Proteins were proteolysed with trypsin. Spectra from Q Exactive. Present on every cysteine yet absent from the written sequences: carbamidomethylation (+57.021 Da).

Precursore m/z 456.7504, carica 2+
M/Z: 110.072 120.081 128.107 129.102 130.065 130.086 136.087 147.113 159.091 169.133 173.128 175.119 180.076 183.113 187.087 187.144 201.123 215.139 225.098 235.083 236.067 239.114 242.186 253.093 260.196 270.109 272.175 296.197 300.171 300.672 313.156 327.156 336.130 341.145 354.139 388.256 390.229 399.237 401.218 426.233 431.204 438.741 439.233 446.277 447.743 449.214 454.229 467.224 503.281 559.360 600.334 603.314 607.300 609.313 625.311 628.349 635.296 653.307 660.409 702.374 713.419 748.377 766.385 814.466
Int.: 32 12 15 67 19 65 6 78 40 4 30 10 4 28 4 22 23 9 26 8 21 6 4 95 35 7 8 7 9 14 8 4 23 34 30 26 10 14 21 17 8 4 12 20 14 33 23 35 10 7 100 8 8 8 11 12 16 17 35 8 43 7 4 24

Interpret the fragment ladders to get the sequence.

The 2+ precursor at m/z 456.7504 corresponds to a neutral mass of 911.486 Da.

Reading from the C-terminal end, the y series starts at water plus a proton (19.018):
y1 147.113: +128.095 = K
y2 260.196: +113.083 = L/I
y3 446.277: +186.081 = W
y4 559.360: +113.083 = L/I
y5 660.409: +101.049 = T
From the last y ion up to MH+: 252.08 = maybe D + H; order not shown

The b series is read from the N-terminus and starts from a proton (1.007):
b2 253.093: +252.086 = maybe D + H; order not shown
b3 354.139: +101.046 = T
b4 467.224: +113.085 = L/I
b5 653.307: +186.083 = W
b6 766.385: +113.078 = L/I
Remaining mass between the last b ion and MH+ - H2O: 128.10 = K

Sequence with mass gaps: [gap 252.086]TLWLK. I and L are not distinguished.

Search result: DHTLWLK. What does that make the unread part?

Gap 252.086 -> DH (252.086)
Peptide mass: 911.487 Da (calculated).

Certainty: 0.99
Assigned peaks: immonium H 110.07, y1-H2O 129.10, y1-NH3 130.09, y1 147.11, immonium W 159.09, internal TL-CO 187.14, internal TL 215.14, a2 225.10, b2-H2O 235.08, internal HT 239.11, y2-H2O 242.19, b2 253.09, y2 260.20, internal LW-CO 272.18, internal LW 300.17, b5²⁺ 327.16, b3-H2O 336.13, b3 354.14, y6-H2O²⁺ 390.23, y6²⁺ 399.24, internal TLW 401.22, a4 439.23, y3 446.28, precursor-H2O²⁺ 447.74, b4-H2O 449.21, b4 467.22, y4 559.36, a5 625.31, b5-H2O 635.30, b5 653.31, y5 660.41, b6-H2O 748.38, b6 766.39